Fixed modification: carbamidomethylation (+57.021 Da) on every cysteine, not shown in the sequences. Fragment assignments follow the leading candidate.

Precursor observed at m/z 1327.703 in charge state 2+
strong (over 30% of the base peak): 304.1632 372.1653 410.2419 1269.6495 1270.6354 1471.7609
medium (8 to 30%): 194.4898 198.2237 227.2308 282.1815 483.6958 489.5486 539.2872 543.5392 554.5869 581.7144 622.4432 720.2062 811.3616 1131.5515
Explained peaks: y_2 +ER (304.1632); y_12 (1269.6495); b_3 +PAL (282.1815); b_4 +Q (410.2419); b_5 +E (539.2872)
Matches:
* PALQETAIQASFKPPTSNIALGDER (0.60)
Observed mass: 2653.391 Da

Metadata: The sample derives from Chlamydomonas reinhardtii. Sample conditions: strain: M32; genotype: wild type; material: isolated cilia. The enzyme used for digestion was trypsin. How were the spectra acquired? On Q Exactive HF, using HCD.